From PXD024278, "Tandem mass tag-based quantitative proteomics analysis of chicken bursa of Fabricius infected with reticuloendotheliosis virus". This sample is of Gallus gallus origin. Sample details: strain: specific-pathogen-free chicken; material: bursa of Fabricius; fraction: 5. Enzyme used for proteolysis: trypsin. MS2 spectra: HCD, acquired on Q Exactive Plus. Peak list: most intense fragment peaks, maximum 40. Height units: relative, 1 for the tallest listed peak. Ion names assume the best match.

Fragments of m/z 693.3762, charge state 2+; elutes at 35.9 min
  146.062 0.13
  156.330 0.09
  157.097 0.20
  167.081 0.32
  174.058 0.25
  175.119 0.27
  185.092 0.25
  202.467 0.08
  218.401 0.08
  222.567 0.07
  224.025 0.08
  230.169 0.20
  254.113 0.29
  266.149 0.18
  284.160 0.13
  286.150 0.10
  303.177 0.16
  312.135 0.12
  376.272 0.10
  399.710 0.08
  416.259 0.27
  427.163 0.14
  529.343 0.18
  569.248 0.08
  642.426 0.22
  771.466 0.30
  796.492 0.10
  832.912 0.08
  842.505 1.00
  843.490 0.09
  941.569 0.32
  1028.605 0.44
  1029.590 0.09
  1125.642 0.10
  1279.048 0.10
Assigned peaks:
- 175.119: y1
- 303.177: y2
- 416.259: y3
- 529.343: y4
- 642.426: y5
- 771.466: y6
- 842.505: y7
- 941.569: y8
- 1028.605: y9
- 174.058: b1
- 286.150: y2-NH3
- 427.163: b4-H2O
- 146.062: a1
- 157.097: internal SP-CO
- 167.081: internal SP-H2O
- 185.092: internal SP
- 266.149: internal PSV-H2O
- 284.160: internal PSV
Assignment: [+42.0106]-MSPSVAELLLQR, probability 0.99
Bond coverage: 10 of 11
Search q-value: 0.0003
Neutral mass: 1384.738 Da